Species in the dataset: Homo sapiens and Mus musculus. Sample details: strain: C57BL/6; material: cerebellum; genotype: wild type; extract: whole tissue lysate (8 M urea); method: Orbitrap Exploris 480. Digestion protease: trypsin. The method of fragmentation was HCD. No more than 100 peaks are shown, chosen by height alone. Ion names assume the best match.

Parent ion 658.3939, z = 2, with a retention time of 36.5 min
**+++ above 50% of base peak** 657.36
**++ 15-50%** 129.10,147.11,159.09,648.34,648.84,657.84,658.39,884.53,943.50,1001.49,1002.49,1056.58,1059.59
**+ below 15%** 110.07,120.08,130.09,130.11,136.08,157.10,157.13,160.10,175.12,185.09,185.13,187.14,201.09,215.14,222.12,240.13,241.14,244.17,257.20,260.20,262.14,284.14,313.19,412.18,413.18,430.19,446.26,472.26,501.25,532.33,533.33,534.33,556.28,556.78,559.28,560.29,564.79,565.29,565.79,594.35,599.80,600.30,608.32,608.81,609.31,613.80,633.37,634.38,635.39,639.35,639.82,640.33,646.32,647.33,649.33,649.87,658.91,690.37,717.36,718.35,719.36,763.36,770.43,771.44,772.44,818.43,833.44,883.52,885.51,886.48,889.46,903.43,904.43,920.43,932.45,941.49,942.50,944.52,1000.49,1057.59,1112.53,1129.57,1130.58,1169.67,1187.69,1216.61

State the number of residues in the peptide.
11 amino acid residues.

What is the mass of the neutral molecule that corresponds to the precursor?
M = (m/z − 1.00728) × 2 = 1314.773 Da.

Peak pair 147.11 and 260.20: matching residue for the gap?
The gap comes to 113.09. The residue that fits is leucine or isoleucine (L/I), residue mass 113.08.

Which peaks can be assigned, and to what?
- precursor++, 658.39
- y1-H2O+, 129.10
- b8+, 943.50
- b9+, 1056.58
- y1+, 147.11
- y9+, 1059.59
- y1-NH3+, 130.09
- b9+ M+1, 1057.59
- y10+, 1187.69
- y10++, 594.35
- y2+, 260.20
- b8++, 472.26
- b10+, 1169.67
- y1-H2O+ M+1, 130.11
- b2+, 257.20

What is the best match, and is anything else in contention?
KKSDLEIELLK (confidence 99%)

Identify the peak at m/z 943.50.
That's b8+ at m/z 943.50, in other words the first 8 residues (KKSDLEIE), charge 1+.

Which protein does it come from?
Protein FAM107B (FAM107B, Q9H098, Homo sapiens), residues 76 to 86 (shared; other genes: 1).

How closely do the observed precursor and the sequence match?
Taking 658.3952 as the calculated m/z, the error equals -2.0 ppm.

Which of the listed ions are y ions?
y1, y2, y9 and y10.